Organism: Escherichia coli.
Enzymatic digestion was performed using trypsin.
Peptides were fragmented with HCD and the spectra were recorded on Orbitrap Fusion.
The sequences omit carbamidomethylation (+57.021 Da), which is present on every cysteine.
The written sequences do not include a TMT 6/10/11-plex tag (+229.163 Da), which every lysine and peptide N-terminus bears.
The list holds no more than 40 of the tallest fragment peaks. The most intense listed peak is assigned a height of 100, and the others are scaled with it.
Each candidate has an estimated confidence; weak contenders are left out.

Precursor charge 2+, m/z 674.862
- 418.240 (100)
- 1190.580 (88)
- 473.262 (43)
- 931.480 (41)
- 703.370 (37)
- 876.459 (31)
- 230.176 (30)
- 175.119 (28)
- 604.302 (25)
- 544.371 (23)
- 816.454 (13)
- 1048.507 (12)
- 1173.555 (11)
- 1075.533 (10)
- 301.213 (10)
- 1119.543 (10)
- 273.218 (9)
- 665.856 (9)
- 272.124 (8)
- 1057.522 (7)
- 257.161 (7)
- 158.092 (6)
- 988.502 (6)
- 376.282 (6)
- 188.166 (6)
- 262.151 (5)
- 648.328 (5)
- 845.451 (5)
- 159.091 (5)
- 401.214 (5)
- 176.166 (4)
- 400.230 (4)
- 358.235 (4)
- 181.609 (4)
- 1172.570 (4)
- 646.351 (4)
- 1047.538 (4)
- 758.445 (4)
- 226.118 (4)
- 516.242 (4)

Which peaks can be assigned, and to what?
{"158.092": "y1-NH3", "175.119": "y1", "257.161": "y2-NH3", "358.235": "b2", "400.230": "y4-H2O", "401.214": "y4-NH3", "418.240": "y4", "473.262": "b3", "516.242": "y5-NH3", "604.302": "b4", "646.351": "y6", "665.856": "prec-H2O²⁺", "703.370": "b5", "816.454": "b6", "876.459": "y8", "931.480": "b7", "988.502": "b8", "1047.538": "a9", "1048.507": "y10", "1057.522": "b9-H2O", "1075.533": "b9"}

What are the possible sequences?
AGDMVIDGSVR 99%

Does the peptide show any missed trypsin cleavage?
No site was missed.

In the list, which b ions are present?
b2, b3, b4, b5, b6, b7, b8 and b9.